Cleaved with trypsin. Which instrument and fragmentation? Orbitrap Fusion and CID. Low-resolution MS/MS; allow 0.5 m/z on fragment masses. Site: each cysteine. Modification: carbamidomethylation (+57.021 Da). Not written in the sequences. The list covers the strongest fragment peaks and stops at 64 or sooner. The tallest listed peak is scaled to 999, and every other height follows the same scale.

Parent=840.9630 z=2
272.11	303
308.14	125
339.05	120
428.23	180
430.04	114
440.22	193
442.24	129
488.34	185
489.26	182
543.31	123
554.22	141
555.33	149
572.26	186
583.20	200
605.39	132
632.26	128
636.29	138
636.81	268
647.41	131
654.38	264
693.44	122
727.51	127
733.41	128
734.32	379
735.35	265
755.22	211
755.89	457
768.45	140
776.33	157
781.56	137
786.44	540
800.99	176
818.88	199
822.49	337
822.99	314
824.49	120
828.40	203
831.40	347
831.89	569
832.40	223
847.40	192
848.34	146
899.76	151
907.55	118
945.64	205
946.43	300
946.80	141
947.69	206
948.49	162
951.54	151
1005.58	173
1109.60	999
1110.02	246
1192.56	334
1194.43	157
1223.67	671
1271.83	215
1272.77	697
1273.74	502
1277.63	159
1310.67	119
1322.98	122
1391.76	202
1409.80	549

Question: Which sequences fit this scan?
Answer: VATSVNPLLDQTGLPR
Estimated probability: 0.99

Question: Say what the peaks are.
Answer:
1109.60	y10
1223.67	y11
831.89	prec-H2O 2+
1409.80	y13
786.44	y7
755.89	y14 2+
272.11	y2 or b3
654.38	y6-NH3
1391.76	b14-H2O or y13-H2O
440.22	b5-H2O
572.26	b6
555.33	b6-NH3 or y10 2+
554.22	b6-H2O
768.45	y7-H2O
442.24	y4
543.31	y5

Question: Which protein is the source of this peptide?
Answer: oligopeptidase A (AB1Y20_021400, A0AB34JI59), residues 42 to 57.

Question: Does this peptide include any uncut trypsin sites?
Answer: No, none.